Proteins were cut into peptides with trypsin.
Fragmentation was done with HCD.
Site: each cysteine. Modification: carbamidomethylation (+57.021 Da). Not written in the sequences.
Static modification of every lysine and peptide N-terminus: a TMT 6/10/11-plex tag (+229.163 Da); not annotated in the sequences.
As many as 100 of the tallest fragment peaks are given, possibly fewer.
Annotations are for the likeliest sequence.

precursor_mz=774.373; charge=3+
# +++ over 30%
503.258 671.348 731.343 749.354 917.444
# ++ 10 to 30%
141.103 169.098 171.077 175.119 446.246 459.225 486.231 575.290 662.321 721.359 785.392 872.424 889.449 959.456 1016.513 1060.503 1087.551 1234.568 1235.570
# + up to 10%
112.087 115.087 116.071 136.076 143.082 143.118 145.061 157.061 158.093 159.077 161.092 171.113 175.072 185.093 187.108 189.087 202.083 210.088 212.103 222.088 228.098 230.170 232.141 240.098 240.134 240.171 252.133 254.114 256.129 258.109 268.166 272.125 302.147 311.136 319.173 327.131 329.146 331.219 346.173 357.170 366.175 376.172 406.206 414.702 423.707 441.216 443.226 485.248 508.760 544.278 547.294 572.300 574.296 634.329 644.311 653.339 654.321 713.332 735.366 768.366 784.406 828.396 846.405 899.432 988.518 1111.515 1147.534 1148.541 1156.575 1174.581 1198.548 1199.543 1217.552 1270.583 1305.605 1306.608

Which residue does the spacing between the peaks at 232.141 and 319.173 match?
Subtraction gives 87.032, which matches the residue mass of serine (S) (87.032).

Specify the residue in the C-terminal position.
R, that is, arginine.

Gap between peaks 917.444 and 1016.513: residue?
Gap of 99.069 observed, consistent with residue mass 99.068 for valine (V).

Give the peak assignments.
175.119	y1
232.141	y2
319.173	y3
406.206	y4
503.258	y5
252.133	y5²⁺
574.296	y6
671.348	y7
785.392	y8
872.424	y9
959.456	y10
1060.503	y11
1147.534	y12
1234.568	y13
1305.605	y14
331.219	b1
446.246	b2
575.290	b3
662.321	b4
749.354	b5
846.405	b6
917.444	b7
1016.513	b8
1087.551	b9
1174.581	b10
158.093	y1-NH3
302.147	y3-NH3
485.248	y5-H2O
486.231	y5-NH3
653.339	y7-H2O
654.321	y7-NH3
1217.552	y13-NH3
644.311	b4-H2O
731.343	b5-H2O
828.396	b6-H2O
899.432	b7-H2O
1156.575	b10-H2O
547.294	a3
634.329	a4
721.359	a5
889.449	a7
988.518	a8
768.366	prec-H2O³⁺
141.103	int(PA-CO)
143.118	int(AV-CO)
145.061	int(SG)
157.061	int(SS-H2O)
159.077	int(AS)
161.092	int(ST-CO)
169.098	int(PA)
171.077	int(ST-H2O)
171.113	int(AV)
175.072	int(SS)
185.093	int(SP)
189.087	int(ST)
202.083	int(SN)
212.103	int(NP)
254.114	int(SSP-H2O)
256.129	int(SPA)
268.166	int(PAV)
272.125	int(SSP)
329.146	int(PSSG)
112.087	immonium R-NH3
230.170	whole tag
1148.541	y12 13C
1235.570	y13 13C
1306.608	y14 13C

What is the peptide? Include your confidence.
- TDESSPAVASSTSSNPAPSSGR	confident, 99%

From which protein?
RH64870p (Ucp4A, Q9VX14), residues 5 to 26.

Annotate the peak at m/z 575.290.
That peak, m/z 575.290, is b3: the first 3 residues (TDE), charge 1+.